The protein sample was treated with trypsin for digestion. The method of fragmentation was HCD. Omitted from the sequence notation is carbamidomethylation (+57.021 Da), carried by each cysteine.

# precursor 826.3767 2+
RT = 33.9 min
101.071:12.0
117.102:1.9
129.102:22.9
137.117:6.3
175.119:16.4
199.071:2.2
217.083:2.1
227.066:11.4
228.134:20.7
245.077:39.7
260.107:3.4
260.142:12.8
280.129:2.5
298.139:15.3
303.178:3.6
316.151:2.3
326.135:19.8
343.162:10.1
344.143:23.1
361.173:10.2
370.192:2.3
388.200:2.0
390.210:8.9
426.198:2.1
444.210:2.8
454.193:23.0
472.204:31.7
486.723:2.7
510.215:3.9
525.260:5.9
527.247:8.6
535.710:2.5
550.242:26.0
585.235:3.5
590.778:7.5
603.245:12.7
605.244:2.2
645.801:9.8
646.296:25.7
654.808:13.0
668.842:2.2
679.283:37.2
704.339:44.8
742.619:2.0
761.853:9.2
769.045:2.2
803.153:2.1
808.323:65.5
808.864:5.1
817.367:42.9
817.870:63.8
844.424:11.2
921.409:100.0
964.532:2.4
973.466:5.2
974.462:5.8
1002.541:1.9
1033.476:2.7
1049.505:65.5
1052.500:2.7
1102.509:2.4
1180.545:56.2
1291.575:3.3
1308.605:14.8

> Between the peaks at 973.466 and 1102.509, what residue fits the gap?
Taking the difference yields 129.043, in agreement with glutamate (E), residue mass 129.043.

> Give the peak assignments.
mz,ion
175.119,y1+
303.178,y2+
390.210,y3+
550.242,y4+
679.283,y5+
808.323,y6+
921.409,y7+
1049.505,y8+
525.260,y8++
1180.545,y9+
590.778,y9++
1308.605,y10+
654.808,y10++
704.339,y11++
761.853,y12++
245.077,b2+
344.143,b3+
472.204,b4+
603.245,b5+
844.424,b7+
973.466,b8+
1102.509,b9+
1291.575,y10-NH3+
645.801,y10-H2O++
646.296,y10-NH3++
227.066,b2-H2O+
326.135,b3-H2O+
454.193,b4-H2O+
585.235,b5-H2O+
217.083,a2+
316.151,a3+
444.210,a4+
817.367,precursor-H2O++
228.134,internal VQ
260.107,internal QM
260.142,internal MK
343.162,internal DVQ
388.200,internal QMK
101.071,immonium Q
817.870,precursor-H2O++ 13C
974.462,b8+ 13C

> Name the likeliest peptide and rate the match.
EDVQMKLEECSQR [0.99]

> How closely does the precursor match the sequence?
We calculate m/z 826.3744, so the error is +2.8 ppm.

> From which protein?
Proto-oncogene vav (VAV1, P15498), residues 302 to 314.